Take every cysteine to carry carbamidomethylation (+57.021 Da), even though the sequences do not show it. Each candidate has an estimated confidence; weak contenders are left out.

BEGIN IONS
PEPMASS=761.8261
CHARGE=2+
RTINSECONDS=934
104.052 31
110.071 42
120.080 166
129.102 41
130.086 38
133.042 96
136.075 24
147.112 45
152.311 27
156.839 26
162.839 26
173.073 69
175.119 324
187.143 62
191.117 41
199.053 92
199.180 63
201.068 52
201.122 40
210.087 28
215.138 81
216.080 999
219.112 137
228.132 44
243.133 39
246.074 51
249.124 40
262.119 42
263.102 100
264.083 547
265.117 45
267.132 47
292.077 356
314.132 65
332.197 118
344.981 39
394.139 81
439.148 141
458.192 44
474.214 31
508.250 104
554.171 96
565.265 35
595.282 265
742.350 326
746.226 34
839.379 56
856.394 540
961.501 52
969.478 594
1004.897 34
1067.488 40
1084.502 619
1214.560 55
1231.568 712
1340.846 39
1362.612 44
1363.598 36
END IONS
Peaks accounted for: y_1 (175.12) | y_4 (508.25) | y_5 (595.28) | y_6 (742.35) | y_7 (856.39) | y_8 (969.48) | y_9 (1084.50) | y_10 (1231.57) | y_11 (1362.61) | b_2 (292.08) | b_3 (439.15) | b_4 (554.17) | a_1 (133.04) | a_2 (264.08) | internal AF-CO (191.12) | internal AF (219.11) | internal LN (228.13) | internal NF (262.12) | internal FD (263.10) | internal MFD (394.14) | immonium M (104.05) | immonium F (120.08)
Proposed peptide: CMFDLNFSAFDR (99%)
Explained intensity: 67%
Backbone bonds with an ion: 9 of 11
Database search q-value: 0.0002
Neutral mass: 1521.638 Da
Residues the ladder does not order: A9-D11

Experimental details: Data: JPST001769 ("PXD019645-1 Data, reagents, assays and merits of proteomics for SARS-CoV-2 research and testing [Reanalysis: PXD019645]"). Proteins were subjected to digestion with trypsin. Which instrument? Orbitrap Fusion Lumos.